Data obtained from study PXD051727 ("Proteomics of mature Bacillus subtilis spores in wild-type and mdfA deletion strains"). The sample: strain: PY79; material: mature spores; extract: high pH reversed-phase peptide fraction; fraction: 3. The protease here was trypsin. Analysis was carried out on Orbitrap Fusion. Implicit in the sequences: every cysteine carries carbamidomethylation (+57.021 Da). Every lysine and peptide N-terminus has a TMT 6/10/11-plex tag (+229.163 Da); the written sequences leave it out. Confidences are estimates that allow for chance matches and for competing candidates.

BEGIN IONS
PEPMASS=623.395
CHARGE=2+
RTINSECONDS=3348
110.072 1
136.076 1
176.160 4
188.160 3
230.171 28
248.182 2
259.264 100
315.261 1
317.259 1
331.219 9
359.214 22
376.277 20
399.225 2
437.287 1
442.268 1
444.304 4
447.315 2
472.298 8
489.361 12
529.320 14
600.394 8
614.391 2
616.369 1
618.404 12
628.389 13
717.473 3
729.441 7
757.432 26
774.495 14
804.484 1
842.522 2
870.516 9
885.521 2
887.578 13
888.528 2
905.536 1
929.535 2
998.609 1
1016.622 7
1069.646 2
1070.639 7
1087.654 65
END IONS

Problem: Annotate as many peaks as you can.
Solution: 376.277 [y1+ +K]; 489.361 [y2+ +I]; 618.404 [y3+ +E]; 717.473 [y4+ +V]; 774.495 [y5+ +G]; 887.578 [y6+ +L]; 359.214 [b1+ +E]; 472.298 [b2+ +L]; 529.320 [b3+ +G]; 628.389 [b4+ +V]; 757.432 [b5+ +E]; 870.516 [b6+ +I]; 600.394 [y3-H2O+]; 331.219 [a1+]; 444.304 [a2+]; 729.441 [a5+]; 842.522 [a6+]; 614.391 [parent-H2O++]; 399.225 [internal LGVE]; 230.171 [cleaved tag]

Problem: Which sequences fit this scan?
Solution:
1) ELGVEIK	99%